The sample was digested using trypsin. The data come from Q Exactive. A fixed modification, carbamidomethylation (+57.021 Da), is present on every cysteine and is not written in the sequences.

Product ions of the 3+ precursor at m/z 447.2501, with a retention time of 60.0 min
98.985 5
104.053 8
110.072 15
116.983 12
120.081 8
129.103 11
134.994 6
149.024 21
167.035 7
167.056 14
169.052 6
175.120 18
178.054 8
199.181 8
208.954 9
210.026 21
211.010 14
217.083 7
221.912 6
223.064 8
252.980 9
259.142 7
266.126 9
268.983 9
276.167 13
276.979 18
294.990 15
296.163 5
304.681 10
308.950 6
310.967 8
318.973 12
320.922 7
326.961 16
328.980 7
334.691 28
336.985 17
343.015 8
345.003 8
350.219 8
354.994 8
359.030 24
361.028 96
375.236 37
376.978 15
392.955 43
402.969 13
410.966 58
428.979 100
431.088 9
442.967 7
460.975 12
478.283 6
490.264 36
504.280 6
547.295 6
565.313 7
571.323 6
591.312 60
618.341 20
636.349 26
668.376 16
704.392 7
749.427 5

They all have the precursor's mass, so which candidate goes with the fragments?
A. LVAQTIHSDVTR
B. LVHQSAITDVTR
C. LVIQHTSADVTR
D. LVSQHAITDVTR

B
Count of matched b and y ions: 4 for A, 12 for B, 4 for C and 10 for D.

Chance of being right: 99%
Fragment assignments: {"H immonium": 110.072, "y1": 175.120, "y2-NH3": 259.142, "y2": 276.167, "y5^2+": 296.163, "b3": 350.219, "y3": 375.236, "b4": 478.283, "y4": 490.264, "b5-H2O": 547.295, "b5": 565.313, "y5": 591.312, "b6-H2O": 618.341, "b6": 636.349, "y6": 704.392, "b7": 749.427}